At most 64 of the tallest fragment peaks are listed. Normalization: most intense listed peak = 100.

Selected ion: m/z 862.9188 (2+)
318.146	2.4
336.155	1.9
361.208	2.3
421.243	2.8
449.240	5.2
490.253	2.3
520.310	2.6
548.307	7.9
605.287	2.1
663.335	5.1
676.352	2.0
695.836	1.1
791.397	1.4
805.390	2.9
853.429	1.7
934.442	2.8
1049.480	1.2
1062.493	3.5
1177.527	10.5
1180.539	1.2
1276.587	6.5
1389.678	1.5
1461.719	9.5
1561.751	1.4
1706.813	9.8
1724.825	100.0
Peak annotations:
y3 +DVK	361.21
y4 +E	490.25
y5 +K(cm)	676.35
y6 +E	805.39
y7 +E	934.44
y8 +Q	1062.49
y9 +D	1177.53
y10 +V	1276.59
y11 +L	1389.68
y13 +TA	1561.75
b3 +YTA	336.16
b4 +L	449.24
b5 +V	548.31
b6 +D	663.34
b7 +Q	791.40
b9 +EE	1049.48
b3-H2O	318.15
a4	421.24
a5	520.31
precursor	1724.83
Peptide: YTALVDQEEK(cm)EDVK
How sure: 0.75

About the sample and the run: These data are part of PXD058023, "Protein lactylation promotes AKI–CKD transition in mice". The sample originates from Mus musculus. Experimental condition: material: kidney. Proteolysis: trypsin. Tandem mass spectra were obtained on timsTOF Pro. These are deconvoluted peaks, so an ion of higher charge, the precursor included, can appear at its 1+ m/z.